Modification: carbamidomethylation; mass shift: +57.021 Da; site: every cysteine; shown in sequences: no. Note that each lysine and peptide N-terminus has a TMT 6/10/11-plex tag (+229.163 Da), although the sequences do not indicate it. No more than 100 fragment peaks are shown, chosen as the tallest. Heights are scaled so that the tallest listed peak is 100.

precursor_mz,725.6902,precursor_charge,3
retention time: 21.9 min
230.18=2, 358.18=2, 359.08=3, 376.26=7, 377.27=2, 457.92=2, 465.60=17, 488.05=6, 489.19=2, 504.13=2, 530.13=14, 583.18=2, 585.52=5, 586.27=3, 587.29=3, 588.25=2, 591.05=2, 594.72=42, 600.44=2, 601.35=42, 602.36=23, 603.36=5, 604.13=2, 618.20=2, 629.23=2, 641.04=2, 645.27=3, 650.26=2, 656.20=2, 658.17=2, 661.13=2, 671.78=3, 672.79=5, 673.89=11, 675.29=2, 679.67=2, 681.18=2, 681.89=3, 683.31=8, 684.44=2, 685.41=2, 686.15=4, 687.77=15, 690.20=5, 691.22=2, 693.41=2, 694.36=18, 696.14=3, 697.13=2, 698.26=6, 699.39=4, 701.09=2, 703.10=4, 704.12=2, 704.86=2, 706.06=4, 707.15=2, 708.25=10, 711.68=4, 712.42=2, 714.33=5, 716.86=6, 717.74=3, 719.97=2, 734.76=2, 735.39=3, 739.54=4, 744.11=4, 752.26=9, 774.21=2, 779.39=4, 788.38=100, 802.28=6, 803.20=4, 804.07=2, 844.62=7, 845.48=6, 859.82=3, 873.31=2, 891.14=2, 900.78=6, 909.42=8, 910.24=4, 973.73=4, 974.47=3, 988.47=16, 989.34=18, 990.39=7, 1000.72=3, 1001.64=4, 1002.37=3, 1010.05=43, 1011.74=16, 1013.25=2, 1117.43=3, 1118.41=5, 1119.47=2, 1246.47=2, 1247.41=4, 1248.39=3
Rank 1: EEGQEADEEGRDPQK
ID confidence: almost certain, 99%
Not ruled out: none
PTMs: only the fixed ones | Elemental formula: C83[13C]8H145N23[15N]2O36 | Calculated monoisotopic mass: 2174.0493 Da | Error: -0.2 ppm | Bonds covered: 9 of 14 | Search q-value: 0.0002 | Observed mass: 2174.049 Da
Ions assigned:
* 376.26 = y1
* 601.35 = y3
* 465.60 = y6++
* 530.13 = y7++
* 594.72 = y8++
* 687.77 = y10++
* 752.26 = y11++
* 909.42 = y14++
* 802.28 = b5
* 873.31 = b6
* 988.47 = b7
* 1117.43 = b8
* 1246.47 = b9
* 377.27 = y1 13C

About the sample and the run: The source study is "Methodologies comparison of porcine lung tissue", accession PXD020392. The specimen is from Sus scrofa domesticus. The sample: material: lung tissue; tmt mix: control and hydrogen sulfide inhalation lung samples; fraction: fraction 4. The peptides come from proteins digested with trypsin. Instrument: Orbitrap Fusion Lumos (fragmentation by CID). MS2 resolution: low (0.5 m/z tolerance).